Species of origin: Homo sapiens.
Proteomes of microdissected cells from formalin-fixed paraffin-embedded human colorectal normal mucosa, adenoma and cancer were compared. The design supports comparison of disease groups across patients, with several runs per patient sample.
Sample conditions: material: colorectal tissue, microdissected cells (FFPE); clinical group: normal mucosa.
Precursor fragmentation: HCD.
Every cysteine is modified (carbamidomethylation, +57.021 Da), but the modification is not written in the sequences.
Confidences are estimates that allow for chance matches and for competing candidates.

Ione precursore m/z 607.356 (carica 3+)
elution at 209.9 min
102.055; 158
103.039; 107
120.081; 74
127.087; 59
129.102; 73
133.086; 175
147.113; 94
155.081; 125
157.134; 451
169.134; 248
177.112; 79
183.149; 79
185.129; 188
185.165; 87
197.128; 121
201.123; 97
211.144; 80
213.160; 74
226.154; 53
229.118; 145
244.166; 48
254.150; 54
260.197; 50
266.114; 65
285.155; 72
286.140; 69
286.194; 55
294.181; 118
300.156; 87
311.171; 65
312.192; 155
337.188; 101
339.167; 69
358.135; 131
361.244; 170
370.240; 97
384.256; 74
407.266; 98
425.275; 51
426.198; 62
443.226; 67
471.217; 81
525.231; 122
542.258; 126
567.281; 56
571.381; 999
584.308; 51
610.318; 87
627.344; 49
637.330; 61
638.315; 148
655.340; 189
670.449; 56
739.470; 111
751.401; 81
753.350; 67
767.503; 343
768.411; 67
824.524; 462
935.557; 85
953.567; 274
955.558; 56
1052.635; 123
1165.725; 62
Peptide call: ALDANGIIVEGPVPITIK
Certainty: almost certain
Not ruled out: nothing close
Chemical formula: C83H142N20O25
Protein: Cadherin-17 (CDH17, Q12864)
Species: Homo sapiens
Order taken from the database: A1-L2, A4-G6, P14-I15
Marked peaks:
| m/z | ion |
|---|---|
| 147.113 | y1 |
| 260.197 | y2 |
| 361.244 | y3 |
| 571.381 | y5 |
| 286.194 | y5^2 |
| 670.449 | y6 |
| 767.503 | y7 |
| 384.256 | y7^2 |
| 824.524 | y8 |
| 953.567 | y9 |
| 1052.635 | y10 |
| 1165.725 | y11 |
| 185.129 | b2 |
| 300.156 | b3 |
| 542.258 | b6 |
| 655.340 | b7 |
| 129.102 | y1-H2O |
| 935.557 | y9-H2O |
| 525.231 | b6-NH3 |
| 637.330 | b7-H2O |
| 638.315 | b7-NH3 |
| 751.401 | b8-NH3 |
| 157.134 | a2 |
| 627.344 | a7 |
| 127.087 | internal-GP-CO |
| 155.081 | internal-GP |
| 169.134 | internal-PV-CO |
| 183.149 | internal-PI-CO |
| 185.165 | internal-IV-CO |
| 197.128 | internal-PV |
| 201.123 | internal-LD-CO |
| 211.144 | internal-PI |
| 213.160 | internal-IV |
| 229.118 | internal-LD |
| 254.150 | internal-GPV |
| 285.155 | internal-NGI |
| 286.140 | internal-VEG |
| 294.181 | internal-PVP |
| 312.192 | internal-PIT |
| 358.135 | internal-DANG |
| 407.266 | internal-PVPI |
| 425.275 | internal-PITI |
| 102.055 | immonium E |